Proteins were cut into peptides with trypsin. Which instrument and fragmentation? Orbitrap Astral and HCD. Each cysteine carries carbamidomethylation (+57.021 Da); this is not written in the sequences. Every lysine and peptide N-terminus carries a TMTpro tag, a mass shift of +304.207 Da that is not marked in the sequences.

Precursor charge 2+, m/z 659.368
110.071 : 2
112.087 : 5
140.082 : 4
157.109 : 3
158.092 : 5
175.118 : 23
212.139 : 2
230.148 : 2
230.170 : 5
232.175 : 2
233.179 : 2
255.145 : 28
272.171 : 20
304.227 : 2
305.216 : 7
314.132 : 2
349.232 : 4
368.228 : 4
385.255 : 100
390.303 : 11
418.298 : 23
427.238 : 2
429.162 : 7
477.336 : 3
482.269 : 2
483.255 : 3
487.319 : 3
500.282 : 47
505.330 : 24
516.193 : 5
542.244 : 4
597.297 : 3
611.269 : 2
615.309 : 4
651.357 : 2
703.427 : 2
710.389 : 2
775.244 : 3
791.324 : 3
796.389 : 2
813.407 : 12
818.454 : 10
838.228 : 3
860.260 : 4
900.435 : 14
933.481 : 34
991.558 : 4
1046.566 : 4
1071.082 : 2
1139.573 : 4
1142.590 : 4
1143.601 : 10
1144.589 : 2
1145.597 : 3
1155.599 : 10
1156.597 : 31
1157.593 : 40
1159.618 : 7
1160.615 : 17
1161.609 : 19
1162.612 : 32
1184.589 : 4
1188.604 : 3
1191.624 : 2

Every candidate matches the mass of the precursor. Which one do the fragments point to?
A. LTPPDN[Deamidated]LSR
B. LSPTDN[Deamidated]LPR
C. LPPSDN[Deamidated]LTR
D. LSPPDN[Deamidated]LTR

B, sequence LSPTDN[Deamidated]LPR. The number of matched b and y ions is 4 for A, 13 for B, 4 for C and 6 for D.

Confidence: 0.99
Ions assigned:
- 112.087: Imm-R-17
- 157.109: y1-18
- 158.092: y1-17
- 175.118: y1
- 255.145: y2-17
- 272.171: y2
- 305.216: tag ion
- 314.132: internal-PTD
- 368.228: y3-17
- 385.255: y3
- 390.303: a1
- 418.298: b1
- 429.162: internal-PTDN[Deamidated]
- 477.336: a2
- 482.269: y4-18
- 483.255: y4-17
- 487.319: b2-18
- 500.282: y4
- 505.330: b2
- 542.244: internal-PTDN[Deamidated]L
- 597.297: y5-18
- 615.309: y5
- 703.427: b4
- 796.389: y7-17
- 813.407: y7
- 818.454: b5
- 900.435: y8
- 933.481: b6
- 1046.566: b7